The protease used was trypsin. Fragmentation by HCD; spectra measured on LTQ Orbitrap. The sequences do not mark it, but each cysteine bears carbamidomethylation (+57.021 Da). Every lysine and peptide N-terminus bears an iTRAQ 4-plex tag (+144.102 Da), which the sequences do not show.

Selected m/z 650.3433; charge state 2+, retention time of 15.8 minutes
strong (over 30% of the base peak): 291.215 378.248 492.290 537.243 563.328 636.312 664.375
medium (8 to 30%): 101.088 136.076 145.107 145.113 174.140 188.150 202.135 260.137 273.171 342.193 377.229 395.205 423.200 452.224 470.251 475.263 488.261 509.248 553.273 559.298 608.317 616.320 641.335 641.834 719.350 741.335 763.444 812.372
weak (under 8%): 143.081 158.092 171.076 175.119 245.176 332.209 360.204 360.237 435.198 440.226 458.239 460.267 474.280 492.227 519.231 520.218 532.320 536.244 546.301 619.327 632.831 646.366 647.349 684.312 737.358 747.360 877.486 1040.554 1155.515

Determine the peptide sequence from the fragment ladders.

The precursor sits at m/z 650.3433 with charge 2+, so the neutral mass is 1298.672 Da.

y series, C-terminal residue first, counted from water plus a proton (19.018):
y1 291.215: +272.197 = K(+144.10)
y2 378.248: +87.033 = S
y3 492.290: +114.042 = N
y4 563.328: +71.038 = A
y5 664.375: +101.047 = T
y6 763.444: +99.069 = V
y7 877.486: +114.042 = N
y8 1040.554: +163.068 = Y
What is left from the last y ion to MH+: 259.13 = D with the terminal +144.10

b ions, from the N-terminus, starting at a proton (1.007):
b1 260.137: +259.130 = D with the terminal +144.10
b2 423.200: +163.063 = Y
b3 537.243: +114.043 = N
b4 636.312: +99.069 = V
b5 737.358: +101.046 = T

Record: peptide DYNVTANSK, matched; mass 1298.671 Da, calculated.

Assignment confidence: confident, 99%
Ions assigned: 664.375 is y5; 537.243 is b3; 378.248 is y2; 492.290 is y3; 563.328 is y4; 636.312 is b4; 291.215 is y1; 641.834 is precursor-NH3^2; 260.137 is b1; 608.317 is a4; 763.444 is y6; 509.248 is a3; 719.350 is b5-H2O; 423.200 is b2; 475.263 is y3-NH3; 136.076 is Y immonium; 395.205 is a2; 641.335 is precursor-H2O^2; 647.349 is y5-NH3; 646.366 is y5-H2O; 877.486 is y7; 360.237 is y2-H2O; 520.218 is b3-NH3; 737.358 is b5; 1040.554 is y8; 546.301 is y4-NH3; 474.280 is y3-H2O; 519.231 is b3-H2O